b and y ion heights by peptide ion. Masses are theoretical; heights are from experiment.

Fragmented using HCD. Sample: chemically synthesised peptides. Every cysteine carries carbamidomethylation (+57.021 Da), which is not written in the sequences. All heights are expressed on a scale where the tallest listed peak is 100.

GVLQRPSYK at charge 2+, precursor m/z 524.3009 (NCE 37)
147.113, 45 y1+; 157.097, 45 b2+; 270.181, 9 b3+; 310.176, 17 y2+; 389.714, 7 y6++
397.208, 6 y3+; 446.256, 54 y7++; 451.248, 2 b8++; 494.261, 28 y4+; 495.790, 9 y8++
554.341, 21 b5+; 650.362, 33 y5+; 738.426, 18 b7+; 778.421, 71 y6+; 891.505, 100 y7+
901.489, 11 b8+

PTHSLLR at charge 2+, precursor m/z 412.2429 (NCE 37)
175.119, 41 y1+; 199.108, 5 b2+; 288.203, 7 y2+; 313.193, 34 y5++; 363.716, 5 y6++
401.287, 16 y3+; 488.319, 100 y4+; 625.378, 42 y5+; 726.426, 27 y6+

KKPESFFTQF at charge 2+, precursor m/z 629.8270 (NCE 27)
166.086, 44 y1+; 257.197, 48 b2+; 294.145, 43 y2+; 395.193, 25 y3+; 432.734, 9 b7++
542.261, 7 y4+; 547.287, 100 b9++; 570.325, 11 b5+; 689.329, 2 y5+; 717.393, 37 b6+
776.361, 3 y6+; 864.461, 77 b7+; 965.509, 86 b8+; 1002.457, 48 y8+; 1093.568, 40 b9+
1130.552, 8 y9+